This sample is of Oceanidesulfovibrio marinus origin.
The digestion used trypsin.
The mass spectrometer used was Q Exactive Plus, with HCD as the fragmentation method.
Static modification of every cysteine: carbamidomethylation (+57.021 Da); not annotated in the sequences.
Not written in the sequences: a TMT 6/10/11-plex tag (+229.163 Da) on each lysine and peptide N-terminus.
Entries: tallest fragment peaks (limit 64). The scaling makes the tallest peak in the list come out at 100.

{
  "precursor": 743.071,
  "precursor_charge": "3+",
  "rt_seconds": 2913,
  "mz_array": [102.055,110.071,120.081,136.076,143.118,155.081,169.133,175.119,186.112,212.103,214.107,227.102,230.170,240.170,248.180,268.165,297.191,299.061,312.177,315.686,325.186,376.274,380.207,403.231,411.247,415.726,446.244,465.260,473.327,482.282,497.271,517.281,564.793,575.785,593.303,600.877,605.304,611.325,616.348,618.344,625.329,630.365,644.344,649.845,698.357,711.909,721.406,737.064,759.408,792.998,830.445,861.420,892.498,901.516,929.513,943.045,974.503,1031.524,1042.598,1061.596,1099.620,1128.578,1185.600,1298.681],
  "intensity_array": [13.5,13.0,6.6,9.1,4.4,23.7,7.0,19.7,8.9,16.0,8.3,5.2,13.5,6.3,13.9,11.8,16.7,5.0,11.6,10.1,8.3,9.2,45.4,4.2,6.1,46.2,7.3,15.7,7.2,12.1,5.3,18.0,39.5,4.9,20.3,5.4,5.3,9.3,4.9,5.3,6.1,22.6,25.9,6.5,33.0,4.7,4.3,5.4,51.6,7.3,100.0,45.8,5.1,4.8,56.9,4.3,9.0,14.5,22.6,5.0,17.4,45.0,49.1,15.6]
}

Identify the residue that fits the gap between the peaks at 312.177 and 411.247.
The residue matching the gap of 99.070 is valine (V), residue mass 99.068.

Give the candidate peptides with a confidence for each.
TDAIEAVLGPGLYSEAVHR - 99%

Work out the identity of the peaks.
{"175.119": "y1 +R", "312.177": "y2 +H", "411.247": "y3 +V", "482.282": "y4 +A", "611.325": "y5 +E", "698.357": "y6 +S", "861.420": "y7 +Y", "974.503": "y8 +L", "1031.524": "y9 +G", "1128.578": "y10 +P", "564.793": "y10++", "1185.600": "y11 +G", "593.303": "y11++", "1298.681": "y12 +L", "649.845": "y12++", "446.244": "b2 +TD", "517.281": "b3 +A", "630.365": "b4 +I", "759.408": "b5 +E", "830.445": "b6 +A", "929.513": "b7 +V", "1042.598": "b8 +L", "1099.620": "b9 +G", "465.260": "y4-NH3", "901.516": "a7", "737.064": "precursor-H2O+++", "155.081": "int(GP)", "212.103": "int(GPG)", "268.165": "int(LGP)", "325.186": "int(LGPG)", "102.055": "immonium E", "110.071": "immonium H", "136.076": "immonium Y", "230.170": "tag ion"}

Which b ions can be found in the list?
b2, b3, b4, b5, b6, b7, b8 and b9.

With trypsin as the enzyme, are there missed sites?
Missed sites: 0.

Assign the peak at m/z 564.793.
m/z 564.793: y10++, the last 10 residues (PGLYSEAVHR), charge 2+.

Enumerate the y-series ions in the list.
y1, y2, y3, y4, y5, y6, y7, y8, y9, y10, y11 and y12.